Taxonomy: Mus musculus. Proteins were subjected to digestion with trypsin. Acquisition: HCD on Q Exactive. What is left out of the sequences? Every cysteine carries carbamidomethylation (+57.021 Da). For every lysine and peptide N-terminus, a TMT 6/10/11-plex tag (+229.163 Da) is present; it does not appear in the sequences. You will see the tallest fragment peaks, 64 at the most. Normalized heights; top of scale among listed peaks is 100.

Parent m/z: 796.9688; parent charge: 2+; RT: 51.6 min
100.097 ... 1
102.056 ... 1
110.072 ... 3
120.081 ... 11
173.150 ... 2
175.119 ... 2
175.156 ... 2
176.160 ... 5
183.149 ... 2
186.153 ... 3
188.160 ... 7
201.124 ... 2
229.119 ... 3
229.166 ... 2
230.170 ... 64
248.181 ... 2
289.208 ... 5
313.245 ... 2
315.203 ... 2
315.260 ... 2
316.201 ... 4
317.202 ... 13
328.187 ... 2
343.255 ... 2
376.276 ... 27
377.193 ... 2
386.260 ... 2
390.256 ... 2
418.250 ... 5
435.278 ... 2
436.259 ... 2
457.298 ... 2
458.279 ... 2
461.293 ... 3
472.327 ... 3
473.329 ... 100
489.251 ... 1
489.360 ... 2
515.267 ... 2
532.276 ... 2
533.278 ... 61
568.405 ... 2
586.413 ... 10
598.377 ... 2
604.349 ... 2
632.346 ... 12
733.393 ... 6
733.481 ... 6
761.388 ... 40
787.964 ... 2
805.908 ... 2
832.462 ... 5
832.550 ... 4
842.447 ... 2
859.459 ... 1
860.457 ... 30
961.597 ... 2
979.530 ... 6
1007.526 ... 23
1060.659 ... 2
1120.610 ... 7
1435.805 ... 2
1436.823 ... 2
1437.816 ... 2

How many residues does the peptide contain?
10 amino acid residues.

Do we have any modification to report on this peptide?
Modifications to report: none.

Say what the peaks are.
102.056 (immonium E), 120.081 (immonium F), 201.124 (int. VE-CO), 229.119 (int. VE), 230.170 (intact tag), 289.208 (a1), 317.202 (b1), 328.187 (int. VEV), 376.276 (y1), 390.256 (a2), 418.250 (b2), 473.329 (y2), 515.267 (b3-H2O), 533.278 (b3), 568.405 (y3-H2O), 586.413 (y3), 604.349 (a4), 632.346 (b4), 733.393 (a5), 733.481 (y4), 761.388 (b5), 787.964 (precursor-H2O^2+), 832.462 (a6), 832.550 (y5), 842.447 (b6-H2O), 860.457 (b6), 961.597 (y6), 979.530 (a7), 1007.526 (b7), 1060.659 (y7), 1120.610 (b8)

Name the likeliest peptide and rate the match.
STDVEVFLPK - confident